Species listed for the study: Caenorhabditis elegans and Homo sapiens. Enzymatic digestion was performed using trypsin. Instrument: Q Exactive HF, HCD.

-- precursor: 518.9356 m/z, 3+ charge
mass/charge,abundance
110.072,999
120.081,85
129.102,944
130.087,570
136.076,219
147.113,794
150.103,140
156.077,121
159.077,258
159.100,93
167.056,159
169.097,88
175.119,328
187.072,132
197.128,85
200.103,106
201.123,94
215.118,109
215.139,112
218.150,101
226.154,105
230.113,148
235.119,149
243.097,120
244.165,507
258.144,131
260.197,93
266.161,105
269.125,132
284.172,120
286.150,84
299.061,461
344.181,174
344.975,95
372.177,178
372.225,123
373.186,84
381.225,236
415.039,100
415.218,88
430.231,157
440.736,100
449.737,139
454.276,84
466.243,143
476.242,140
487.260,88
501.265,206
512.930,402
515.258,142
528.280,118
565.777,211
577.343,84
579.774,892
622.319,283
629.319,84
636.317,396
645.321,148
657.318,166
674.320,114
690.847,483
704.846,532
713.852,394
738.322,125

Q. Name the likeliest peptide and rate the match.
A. ERIEESREELHK
Estimated probability: 99%

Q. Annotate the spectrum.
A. y1 +K 147.113; y2 +H 284.172; y7++ 449.737; b2 +ER 286.150; b4 +IE 528.280; b5 +E 657.318; b8++ +SRE 515.258; b9++ +E 579.774; b10++ +L 636.317; b11++ +H 704.846; y1-H2O 129.102; y1-NH3 130.087; y2-H2O 266.161; y7-H2O++ 440.736; b2-NH3 269.125; b3-H2O 381.225; precursor-H2O+++ 512.930; int(IEE) 372.177; int(ESR) 373.186; immonium H 110.072

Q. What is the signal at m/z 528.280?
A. At m/z 528.280: b4, corresponding to the first 4 residues (ERIE), charge 1+.

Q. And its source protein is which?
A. ADP-ribosylation factor (arf-5, G5EFK4, Caenorhabditis elegans), residues 98 to 109.

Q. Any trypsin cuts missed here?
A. Cleavage did not occur after R2 and R7; the total is 2.

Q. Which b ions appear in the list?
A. b2, b4, b5, b8, b9, b10 and b11.